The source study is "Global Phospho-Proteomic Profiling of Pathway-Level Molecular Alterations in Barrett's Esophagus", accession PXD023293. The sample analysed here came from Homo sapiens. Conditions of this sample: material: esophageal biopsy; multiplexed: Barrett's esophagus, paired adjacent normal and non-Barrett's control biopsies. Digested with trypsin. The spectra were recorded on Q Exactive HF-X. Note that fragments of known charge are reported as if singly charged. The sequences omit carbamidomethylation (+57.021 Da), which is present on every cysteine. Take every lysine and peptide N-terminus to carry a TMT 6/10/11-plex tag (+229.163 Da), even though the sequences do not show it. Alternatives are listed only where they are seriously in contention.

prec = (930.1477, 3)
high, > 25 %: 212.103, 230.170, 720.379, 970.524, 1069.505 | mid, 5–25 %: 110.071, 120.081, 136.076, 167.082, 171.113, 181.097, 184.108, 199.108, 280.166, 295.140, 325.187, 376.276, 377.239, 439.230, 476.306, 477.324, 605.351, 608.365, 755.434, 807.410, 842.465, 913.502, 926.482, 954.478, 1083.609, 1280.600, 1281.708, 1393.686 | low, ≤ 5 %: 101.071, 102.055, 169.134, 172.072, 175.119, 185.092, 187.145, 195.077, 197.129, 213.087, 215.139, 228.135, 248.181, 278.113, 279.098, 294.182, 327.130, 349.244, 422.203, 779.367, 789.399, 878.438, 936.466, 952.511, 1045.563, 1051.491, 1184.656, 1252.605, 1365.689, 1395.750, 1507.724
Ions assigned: 376.276 y1; 477.324 y2; 608.365 y3; 755.434 y4; 842.465 y5; 913.502 y6; 970.524 y7; 1083.609 y8; 1184.656 y9; 1281.708 y10; 1395.750 y11; 377.239 b1; 476.306 b2; 605.351 b3; 720.379 b4; 807.410 b5; 954.478 b6; 1069.505 b7; 1280.600 b9; 1393.686 b10; 1507.724 b11; 952.511 y7-H2O; 789.399 b5-H2O; 936.466 b6-H2O; 1051.491 b7-H2O; 349.244 a1; 926.482 a6; 1252.605 a9; 1365.689 a10; 171.113 internal IG; 181.097 internal PT-H2O; 184.108 internal PN-CO; 185.092 internal DP-CO; 187.145 internal TI-CO; 197.129 internal TI-H2O; 199.108 internal PT; 212.103 internal PN; 213.087 internal DP; 215.139 internal TI; 228.135 internal NI; 325.187 internal PNI; 327.130 internal DPN; 439.230 internal PNIN; 102.055 imm E; 120.081 imm F; 230.170 whole tag
Possible identities:
* FVEDSFDPNINPTIGASFMTK: high, 99%
PTMs: only the fixed ones | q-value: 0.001 | Protein match: Ras-related protein Rab-22A (RAB22A, Q9UL26) | Residues: 25-45 | Neutral mass: 2787.421 Da